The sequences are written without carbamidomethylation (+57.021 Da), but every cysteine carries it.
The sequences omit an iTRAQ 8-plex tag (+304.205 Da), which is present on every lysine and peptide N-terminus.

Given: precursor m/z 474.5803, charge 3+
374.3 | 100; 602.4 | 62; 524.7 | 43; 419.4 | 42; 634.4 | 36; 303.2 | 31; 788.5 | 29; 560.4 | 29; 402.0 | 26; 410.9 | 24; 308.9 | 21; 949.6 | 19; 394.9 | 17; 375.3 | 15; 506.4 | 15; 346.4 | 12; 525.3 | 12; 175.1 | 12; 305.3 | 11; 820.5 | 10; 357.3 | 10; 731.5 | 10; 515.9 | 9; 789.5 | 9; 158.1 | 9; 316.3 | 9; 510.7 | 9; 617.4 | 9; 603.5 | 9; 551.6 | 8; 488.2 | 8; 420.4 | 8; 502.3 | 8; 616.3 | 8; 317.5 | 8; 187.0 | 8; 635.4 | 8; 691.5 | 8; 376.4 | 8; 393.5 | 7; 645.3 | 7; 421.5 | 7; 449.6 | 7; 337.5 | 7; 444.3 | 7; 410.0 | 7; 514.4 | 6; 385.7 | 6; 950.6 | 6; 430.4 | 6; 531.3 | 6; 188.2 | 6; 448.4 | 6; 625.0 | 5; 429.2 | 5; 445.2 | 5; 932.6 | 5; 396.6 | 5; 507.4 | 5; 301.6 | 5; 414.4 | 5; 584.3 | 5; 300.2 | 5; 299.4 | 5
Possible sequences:
1) NSQGEEVAQR (confidence 0.99)
Modifications: only the fixed ones
Molecular formula: C50[13C]7H96N19[15N]O22
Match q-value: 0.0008
Measured neutral mass: 1420.719 Da
Residues the ladder does not order: none
Annotated peaks: 175.1 -> y1; 303.2 -> y2; 374.3 -> y3; 602.4 -> y5; 731.5 -> y6; 788.5 -> y7; 394.9 -> y7 2+; 502.3 -> y9 2+; 419.4 -> b1; 506.4 -> b2; 634.4 -> b3; 691.5 -> b4; 346.4 -> b4 2+; 820.5 -> b5; 410.9 -> b5 2+; 949.6 -> b6; 524.7 -> b7 2+; 560.4 -> b8 2+; 158.1 -> y1-NH3; 617.4 -> b3-NH3; 515.9 -> b7-H2O 2+; 357.3 -> y3-NH3 or y6-H2O 2+; 375.3 -> y3 iso1; 420.4 -> b1 iso1; 507.4 -> b2 iso1; 603.5 -> y5 iso1; 635.4 -> b3 iso1; 789.5 -> y7 iso1; 950.6 -> b6 iso1

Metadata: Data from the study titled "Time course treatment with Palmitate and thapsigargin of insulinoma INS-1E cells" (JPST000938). Organism(s): Rattus rattus. The sample was digested using trypsin. Instrument and fragmentation method: LTQ Orbitrap Velos, CID. The fragment scans are low resolution (about ±0.5 m/z).